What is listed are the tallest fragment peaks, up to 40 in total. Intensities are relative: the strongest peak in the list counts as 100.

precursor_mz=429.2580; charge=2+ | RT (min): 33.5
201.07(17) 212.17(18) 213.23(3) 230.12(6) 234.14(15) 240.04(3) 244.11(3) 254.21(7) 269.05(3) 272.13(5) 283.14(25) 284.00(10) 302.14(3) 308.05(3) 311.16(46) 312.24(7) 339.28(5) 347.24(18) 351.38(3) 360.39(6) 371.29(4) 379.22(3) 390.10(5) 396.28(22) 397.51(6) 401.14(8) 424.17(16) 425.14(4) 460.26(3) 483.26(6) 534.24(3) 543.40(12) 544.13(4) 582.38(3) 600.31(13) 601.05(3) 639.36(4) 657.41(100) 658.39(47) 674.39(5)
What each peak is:
y2 +SK 234.14
y3 +I 347.24
y5 +PV 543.40
y6 +G 600.31
y7 +G 657.41
b2 +SI 201.07
y6-H2O 582.38
y7-H2O 639.36
b3-H2O 240.04
a3 230.12
a6 483.26
y7 isotope 658.39
Assignment: SIGGPVISK, confident
Mods: none
Formula: C38H68N10O12
Theoretical neutral mass: 856.5018 Da
Mass error: -0.4 ppm
Share of listed intensity explained: 51%
Termini: one end was not made by the enzyme

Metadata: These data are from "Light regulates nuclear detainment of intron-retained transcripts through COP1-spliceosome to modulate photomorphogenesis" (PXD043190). Sample origin: Arabidopsis thaliana. Experimental condition: genotype: DCS6 overexpression (YFP tag); treatment: immunoprecipitation bait DCS6 (YFP tag). The sample was digested using trypsin. Instrument: Orbitrap Fusion, HCD. Fragment masses are of low resolution, good to about 0.5 m/z.